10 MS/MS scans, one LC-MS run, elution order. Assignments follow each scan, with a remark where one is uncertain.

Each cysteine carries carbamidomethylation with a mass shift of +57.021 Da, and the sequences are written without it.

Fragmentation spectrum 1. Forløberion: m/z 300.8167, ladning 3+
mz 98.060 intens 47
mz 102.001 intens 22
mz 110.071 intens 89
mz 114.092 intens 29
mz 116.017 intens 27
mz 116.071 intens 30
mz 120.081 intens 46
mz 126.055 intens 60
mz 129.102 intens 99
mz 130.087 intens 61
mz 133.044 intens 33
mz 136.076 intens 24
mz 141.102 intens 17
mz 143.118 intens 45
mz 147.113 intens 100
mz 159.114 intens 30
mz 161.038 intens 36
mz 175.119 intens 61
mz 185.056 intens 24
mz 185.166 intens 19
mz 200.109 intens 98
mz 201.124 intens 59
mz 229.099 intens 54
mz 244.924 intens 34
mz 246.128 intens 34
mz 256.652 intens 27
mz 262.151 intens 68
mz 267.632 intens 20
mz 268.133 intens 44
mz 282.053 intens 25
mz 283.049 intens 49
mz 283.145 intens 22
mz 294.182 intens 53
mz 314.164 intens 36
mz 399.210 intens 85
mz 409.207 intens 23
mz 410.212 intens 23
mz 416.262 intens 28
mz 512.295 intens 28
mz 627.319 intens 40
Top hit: CIDLHSR - very high, 99%
Calculated monoisotopic mass: 899.4283 Da
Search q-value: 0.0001
Annotation: H immonium = 110.071, a1 = 133.044, y1 = 175.119, y3^2 = 200.109, a2 = 246.128, y4^2 = 256.652, y2 = 262.151, y5^2 = 314.164, y3 = 399.210, y4 = 512.295, y5 = 627.319

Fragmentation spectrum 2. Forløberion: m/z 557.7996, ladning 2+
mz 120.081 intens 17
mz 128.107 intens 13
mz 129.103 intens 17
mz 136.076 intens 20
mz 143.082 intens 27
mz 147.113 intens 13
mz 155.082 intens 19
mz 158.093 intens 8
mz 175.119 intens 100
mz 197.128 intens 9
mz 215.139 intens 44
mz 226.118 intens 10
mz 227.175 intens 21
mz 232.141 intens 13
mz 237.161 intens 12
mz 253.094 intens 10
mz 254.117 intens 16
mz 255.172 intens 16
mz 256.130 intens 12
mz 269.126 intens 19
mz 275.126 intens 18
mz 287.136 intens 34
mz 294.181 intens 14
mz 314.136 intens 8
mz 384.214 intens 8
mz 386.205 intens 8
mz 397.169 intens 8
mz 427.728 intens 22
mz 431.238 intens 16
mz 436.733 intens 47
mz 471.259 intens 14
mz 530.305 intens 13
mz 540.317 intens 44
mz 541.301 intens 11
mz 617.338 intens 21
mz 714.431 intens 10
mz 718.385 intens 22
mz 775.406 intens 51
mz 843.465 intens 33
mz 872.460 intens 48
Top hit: ELPGTSVQAGR - high, 90%
Calculated monoisotopic mass: 1113.5778 Da
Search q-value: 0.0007
Annotation: internal PG = 155.082, y1-NH3 = 158.093, y1 = 175.119, a2 = 215.139, y2 = 232.141, internal PGT = 256.130, internal SVQA = 386.205, y9-H2O^2 = 427.728, y4 = 431.238, y9^2 = 436.733, y5 = 530.305, y6 = 617.338, y7 = 718.385, y8 = 775.406, y9 = 872.460

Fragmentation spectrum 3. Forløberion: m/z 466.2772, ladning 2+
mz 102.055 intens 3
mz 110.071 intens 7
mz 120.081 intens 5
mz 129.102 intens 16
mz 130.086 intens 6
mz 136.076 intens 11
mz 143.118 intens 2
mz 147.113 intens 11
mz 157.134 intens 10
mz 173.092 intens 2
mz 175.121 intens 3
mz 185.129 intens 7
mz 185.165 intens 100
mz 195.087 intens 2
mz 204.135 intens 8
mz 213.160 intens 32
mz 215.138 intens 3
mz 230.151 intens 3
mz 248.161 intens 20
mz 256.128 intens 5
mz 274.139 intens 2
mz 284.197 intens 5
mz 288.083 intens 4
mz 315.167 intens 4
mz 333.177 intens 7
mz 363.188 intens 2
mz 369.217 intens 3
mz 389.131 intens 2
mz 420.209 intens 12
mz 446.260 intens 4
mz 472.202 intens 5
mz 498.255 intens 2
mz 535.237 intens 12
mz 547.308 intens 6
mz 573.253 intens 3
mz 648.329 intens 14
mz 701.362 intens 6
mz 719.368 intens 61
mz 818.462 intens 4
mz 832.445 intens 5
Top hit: LVATTLEGK - very high, 99%
Calculated monoisotopic mass: 930.5386 Da
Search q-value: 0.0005
From protein: WD repeat-containing protein 92 (101742869, A0A8R2AJV3)
Annotation: E immonium = 102.055, y1-H2O = 129.102, y1-NH3 = 130.086, y1 = 147.113, internal AT = 173.092, a2 = 185.165, y2 = 204.135, b2 = 213.160, internal TL = 215.138, internal ATT-H2O = 256.128, internal ATT = 274.139, b3 = 284.197, y3-H2O = 315.167, y3 = 333.177, y4 = 446.260, y5 = 547.308, y8 = 818.462
Likely co-fragmented peptide: VIALDGDTK/2 at m/z 466.26, with y2 = 248.161, y3 = 363.188, y4 = 420.209, y5 = 535.237, y8 = 832.445

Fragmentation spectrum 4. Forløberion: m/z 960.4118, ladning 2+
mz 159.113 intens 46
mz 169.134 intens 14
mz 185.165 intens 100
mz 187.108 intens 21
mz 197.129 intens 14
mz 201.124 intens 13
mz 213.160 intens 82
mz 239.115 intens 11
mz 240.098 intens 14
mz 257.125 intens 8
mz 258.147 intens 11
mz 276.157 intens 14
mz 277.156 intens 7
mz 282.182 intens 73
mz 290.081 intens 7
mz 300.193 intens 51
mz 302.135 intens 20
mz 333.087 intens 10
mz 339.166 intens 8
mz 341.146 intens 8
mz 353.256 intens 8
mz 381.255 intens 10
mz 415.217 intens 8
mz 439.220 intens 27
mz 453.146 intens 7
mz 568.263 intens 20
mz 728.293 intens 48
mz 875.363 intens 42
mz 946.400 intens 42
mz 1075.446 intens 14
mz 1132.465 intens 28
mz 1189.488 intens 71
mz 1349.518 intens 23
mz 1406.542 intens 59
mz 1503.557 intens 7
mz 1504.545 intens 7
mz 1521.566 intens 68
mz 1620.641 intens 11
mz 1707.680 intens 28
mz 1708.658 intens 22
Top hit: VLSVDGCGGEAFCEYEK - very high, 99%
Calculated monoisotopic mass: 1918.8077 Da
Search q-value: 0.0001
From protein: acid phosphatase (101745576, A0A8R2AJB4)
Annotation: internal SV-CO = 159.113, a2 = 185.165, internal SV = 187.108, internal LS = 201.124, b2 = 213.160, y2-H2O = 258.147, y2 = 276.157, b3-H2O = 282.182, internal CE = 290.081, b3 = 300.193, internal SVD = 302.135, internal DGC = 333.087, b4-H2O = 381.255, internal LSVD = 415.217, y3 = 439.220, internal CEY = 453.146, y4 = 568.263, y5 = 728.293, y6 = 875.363, y7 = 946.400, y8 = 1075.446, y9 = 1132.465, y10 = 1189.488, y11 = 1349.518, y12 = 1406.542, y13-H2O = 1503.557, y13-NH3 = 1504.545, y13 = 1521.566, y14 = 1620.641, y15 = 1707.680

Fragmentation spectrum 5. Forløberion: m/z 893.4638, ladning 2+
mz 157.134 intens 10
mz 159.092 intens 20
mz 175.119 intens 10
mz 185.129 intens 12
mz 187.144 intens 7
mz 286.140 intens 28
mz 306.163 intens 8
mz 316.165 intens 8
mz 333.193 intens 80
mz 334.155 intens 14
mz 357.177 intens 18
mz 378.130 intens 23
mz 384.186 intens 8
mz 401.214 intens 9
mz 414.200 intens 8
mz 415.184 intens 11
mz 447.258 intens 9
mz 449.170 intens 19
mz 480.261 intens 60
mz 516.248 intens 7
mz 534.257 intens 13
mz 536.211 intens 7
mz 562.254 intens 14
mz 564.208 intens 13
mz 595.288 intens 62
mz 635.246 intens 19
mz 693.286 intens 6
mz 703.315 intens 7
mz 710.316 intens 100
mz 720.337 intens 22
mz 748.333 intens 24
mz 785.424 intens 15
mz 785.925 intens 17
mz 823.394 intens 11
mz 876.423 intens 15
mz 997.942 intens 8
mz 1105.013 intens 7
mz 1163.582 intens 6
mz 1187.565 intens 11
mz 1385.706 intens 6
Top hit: TDLIRPFVEQGEPER - high, 90%
Calculated monoisotopic mass: 1784.9057 Da
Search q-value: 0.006
From protein: Nucleoporin Nup133/Nup155-like N-terminal domain-containing protein (A0A8R2R3M0)
Annotation: y1 = 175.119, y3-NH3 = 384.186, y3 = 401.214, y13^2 = 785.424, y13^2 iso1 = 785.925, y10 = 1187.565, b12 = 1385.706

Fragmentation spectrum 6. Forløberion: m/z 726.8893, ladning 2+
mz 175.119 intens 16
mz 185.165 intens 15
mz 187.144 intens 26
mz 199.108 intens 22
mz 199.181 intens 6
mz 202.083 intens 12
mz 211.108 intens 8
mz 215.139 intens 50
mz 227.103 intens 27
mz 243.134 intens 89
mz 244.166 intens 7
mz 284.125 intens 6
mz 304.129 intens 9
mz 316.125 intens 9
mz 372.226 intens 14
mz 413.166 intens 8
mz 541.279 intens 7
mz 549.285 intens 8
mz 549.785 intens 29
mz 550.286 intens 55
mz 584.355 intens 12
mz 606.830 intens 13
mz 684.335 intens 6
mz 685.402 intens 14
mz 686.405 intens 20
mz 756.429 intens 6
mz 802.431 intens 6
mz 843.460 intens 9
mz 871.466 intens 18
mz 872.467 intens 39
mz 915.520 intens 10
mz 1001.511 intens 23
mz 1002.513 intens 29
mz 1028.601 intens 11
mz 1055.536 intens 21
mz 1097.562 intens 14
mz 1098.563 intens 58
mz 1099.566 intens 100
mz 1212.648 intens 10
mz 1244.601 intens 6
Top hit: LELPEGETGPAAIR - high, 90%
Calculated monoisotopic mass: 1451.7620 Da
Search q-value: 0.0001
From protein: Methenyltetrahydrofolate synthase domain-containing protein (A0A8R2AK25)
Annotation: y1 = 175.119, a2 = 215.139, b2 = 243.134, internal PEG = 284.125, internal PEGE = 413.166, y11^2 = 549.285, y6 = 584.355, y7 = 685.402, y9 = 871.466, y11 = 1097.562

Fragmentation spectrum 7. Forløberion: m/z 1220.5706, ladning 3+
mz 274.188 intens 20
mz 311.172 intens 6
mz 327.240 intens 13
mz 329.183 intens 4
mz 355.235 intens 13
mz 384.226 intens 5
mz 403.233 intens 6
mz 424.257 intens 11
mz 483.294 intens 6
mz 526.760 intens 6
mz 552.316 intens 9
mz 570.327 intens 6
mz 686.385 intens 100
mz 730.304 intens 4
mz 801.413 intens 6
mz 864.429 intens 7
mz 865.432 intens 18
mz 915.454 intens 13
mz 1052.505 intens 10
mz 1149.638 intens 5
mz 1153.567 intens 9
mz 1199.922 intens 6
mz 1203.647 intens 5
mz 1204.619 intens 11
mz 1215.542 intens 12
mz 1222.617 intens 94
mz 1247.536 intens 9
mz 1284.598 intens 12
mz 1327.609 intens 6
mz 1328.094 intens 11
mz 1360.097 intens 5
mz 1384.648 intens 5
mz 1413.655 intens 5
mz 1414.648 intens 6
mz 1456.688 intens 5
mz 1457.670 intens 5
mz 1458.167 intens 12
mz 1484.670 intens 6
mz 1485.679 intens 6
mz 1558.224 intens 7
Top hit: VAAIQSIFISHPTGEM[+15.9949]M[+15.9949]QAMAEMTHNDPSVEVR - very low, 35%; else VAAIQSIFISHPTGEMM[+15.9949]QAM[+15.9949]AEMTHNDPSVEVR - very low, 30%; else VAAIQSIFISHPTGEM[+15.9949]MQAM[+15.9949]AEMTHNDPSVEVR - very low, 25%
These differ only in where the modification sits.
Annotation (best match): y2 = 274.188, internal IQS-H2O = 311.172, a4 = 327.240, internal IQS = 329.183, b4 = 355.235, internal AAIQ = 384.226, y3 = 403.233, b5 = 483.294, y9^2 = 526.760, b6-H2O = 552.316, b6 = 570.327, y6 = 686.385, y7 = 801.413, y8 = 915.454, y9 = 1052.505, b11-H2O = 1149.638, y10 = 1153.567, y11 = 1284.598, y12 = 1413.655, y12 iso1 = 1414.648, y13 = 1484.670, y13 iso1 = 1485.679

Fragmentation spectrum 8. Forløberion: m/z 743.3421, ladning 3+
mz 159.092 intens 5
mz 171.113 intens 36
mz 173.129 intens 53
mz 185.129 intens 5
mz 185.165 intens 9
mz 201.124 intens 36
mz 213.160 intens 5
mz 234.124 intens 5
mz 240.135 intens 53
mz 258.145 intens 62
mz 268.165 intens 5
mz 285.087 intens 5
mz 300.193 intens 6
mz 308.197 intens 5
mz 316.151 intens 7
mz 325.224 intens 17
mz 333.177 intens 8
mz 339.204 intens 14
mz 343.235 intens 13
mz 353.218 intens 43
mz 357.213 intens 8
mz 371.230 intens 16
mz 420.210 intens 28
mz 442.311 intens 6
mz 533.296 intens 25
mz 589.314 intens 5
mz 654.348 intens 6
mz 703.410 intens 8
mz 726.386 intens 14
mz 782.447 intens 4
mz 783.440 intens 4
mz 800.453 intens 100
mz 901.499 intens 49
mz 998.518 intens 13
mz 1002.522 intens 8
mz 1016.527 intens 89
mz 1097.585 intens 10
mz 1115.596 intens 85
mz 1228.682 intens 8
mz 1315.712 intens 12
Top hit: GDVNFFDENGMTALQHAAYK - low, 60%; else something unlisted - low, 40%
Annotation: y5 = 589.314, y8 = 901.499, y9 = 1002.522
Likely co-fragmented peptide: GISIVDTPGILSGEK/2 at m/z 743.41, with b2 = 171.113, b3 = 258.145, y3 = 333.177, b4 = 371.230, y4 = 420.210, y5 = 533.296, y8 = 800.453, y10 = 1016.527, y11 = 1115.596, y12 = 1228.682, y13 = 1315.712

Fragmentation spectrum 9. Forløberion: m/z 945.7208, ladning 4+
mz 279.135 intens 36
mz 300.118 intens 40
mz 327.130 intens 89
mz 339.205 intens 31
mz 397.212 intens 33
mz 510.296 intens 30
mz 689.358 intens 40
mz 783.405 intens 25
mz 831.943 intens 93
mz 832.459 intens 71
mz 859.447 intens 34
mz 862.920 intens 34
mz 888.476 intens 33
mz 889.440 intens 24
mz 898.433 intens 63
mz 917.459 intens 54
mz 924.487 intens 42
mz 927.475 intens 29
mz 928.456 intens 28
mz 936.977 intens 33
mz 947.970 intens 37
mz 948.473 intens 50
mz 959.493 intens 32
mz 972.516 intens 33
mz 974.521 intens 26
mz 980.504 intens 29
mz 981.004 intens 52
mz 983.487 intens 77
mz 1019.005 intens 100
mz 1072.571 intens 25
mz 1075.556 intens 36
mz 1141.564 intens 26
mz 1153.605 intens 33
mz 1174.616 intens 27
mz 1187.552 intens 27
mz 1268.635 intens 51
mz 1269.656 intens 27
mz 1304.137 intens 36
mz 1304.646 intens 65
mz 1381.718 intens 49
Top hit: LVDQDFGLALTPNDMLAAVACPVLSEDYFRPWR - high, 90%
Calculated monoisotopic mass: 3778.8487 Da
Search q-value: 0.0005
From protein: Heat shock protein 20.8 (Hsp20.8A, Q9GN07)
Annotation: internal PND = 327.130, y13^2 = 862.920, y14-H2O^2 = 889.440, y14^2 = 898.433, y6 = 924.487, y15^2 = 947.970, y15^2 iso1 = 948.473, b9 = 959.493, y16^2 = 983.487, y17^2 = 1019.005, b10 = 1072.571, y18^2 = 1075.556, y22^2 = 1304.137, y22^2 iso1 = 1304.646

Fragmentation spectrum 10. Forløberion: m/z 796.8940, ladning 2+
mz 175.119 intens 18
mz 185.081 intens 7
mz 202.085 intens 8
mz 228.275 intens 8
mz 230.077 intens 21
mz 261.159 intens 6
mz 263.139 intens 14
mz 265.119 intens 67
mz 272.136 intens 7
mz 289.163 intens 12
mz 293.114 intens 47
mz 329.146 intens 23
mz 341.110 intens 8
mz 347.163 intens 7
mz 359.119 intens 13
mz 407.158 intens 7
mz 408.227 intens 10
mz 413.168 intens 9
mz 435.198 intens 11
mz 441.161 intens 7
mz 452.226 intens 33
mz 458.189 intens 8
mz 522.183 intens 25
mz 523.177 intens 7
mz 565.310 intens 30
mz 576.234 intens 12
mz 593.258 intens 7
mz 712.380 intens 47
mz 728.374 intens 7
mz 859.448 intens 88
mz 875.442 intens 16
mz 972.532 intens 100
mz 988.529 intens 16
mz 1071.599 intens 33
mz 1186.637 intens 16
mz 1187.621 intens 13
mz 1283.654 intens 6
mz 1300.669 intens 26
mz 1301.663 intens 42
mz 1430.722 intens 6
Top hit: YENDVLFFIYNR - very high, 99%
Calculated monoisotopic mass: 1591.7671 Da
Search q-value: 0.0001
Annotation: y1 = 175.119, internal ND = 230.077, internal LF = 261.159, a2 = 265.119, y2-NH3 = 272.136, y2 = 289.163, b2 = 293.114, internal NDV = 329.146, internal END-H2O = 341.110, internal END = 359.119, b3 = 407.158, internal LFF = 408.227, y3-NH3 = 435.198, y3 = 452.226, internal ENDV = 458.189, b4 = 522.183, y4 = 565.310, y5 = 712.380, y6 = 859.448, y7 = 972.532, y8 = 1071.599, y9 = 1186.637, y10-NH3 = 1283.654, y10 = 1300.669

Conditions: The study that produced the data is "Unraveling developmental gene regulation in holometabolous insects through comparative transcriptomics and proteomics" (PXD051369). The sample is from Bombyx mori. Sample conditions: material: whole animal; time: egg, freshly laid (white); stage: egg. The digestion used trypsin. Acquisition details: instrument Orbitrap Exploris 480, fragmentation HCD.